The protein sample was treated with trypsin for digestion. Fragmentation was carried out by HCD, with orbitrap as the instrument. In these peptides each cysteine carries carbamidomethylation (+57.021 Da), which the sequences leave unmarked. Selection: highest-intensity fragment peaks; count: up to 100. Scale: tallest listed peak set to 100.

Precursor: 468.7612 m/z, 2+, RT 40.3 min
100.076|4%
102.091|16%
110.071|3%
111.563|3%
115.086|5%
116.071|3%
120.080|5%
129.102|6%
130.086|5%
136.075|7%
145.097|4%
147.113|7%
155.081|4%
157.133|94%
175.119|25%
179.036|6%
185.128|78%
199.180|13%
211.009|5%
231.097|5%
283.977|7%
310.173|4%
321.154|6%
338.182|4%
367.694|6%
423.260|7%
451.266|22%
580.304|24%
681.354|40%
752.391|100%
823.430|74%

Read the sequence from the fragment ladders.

Precursor at m/z 468.7612 and 2+, hence neutral mass 935.508 Da.

We read the y series from the C-terminus, starting from water plus a proton (19.018):
y1 175.119: +156.101 = R
y2 338.182: +163.063 = Y
y3 451.266: +113.084 = L/I
y4 580.304: +129.038 = E
y5 681.354: +101.050 = T
y6 752.391: +71.037 = A
y7 823.430: +71.039 = A
From: last y ion; to: whole peptide (MH+); difference: 113.09 = L/I

The matching peptide is LAATELYR; 935.508 Da is its calculated mass. Caveat: nothing in these steps tells L from I.

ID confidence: 0.99
Fragment ions: 752.391 y6+; 157.133 a2+; 185.128 b2+; 823.430 y7+; 681.354 y5+; 175.119 y1+; 580.304 y4+; 451.266 y3+; 136.075 Y immonium; 321.154 y2-NH3+; 367.694 y6-H2O++; 231.097 int(TE); 338.182 y2+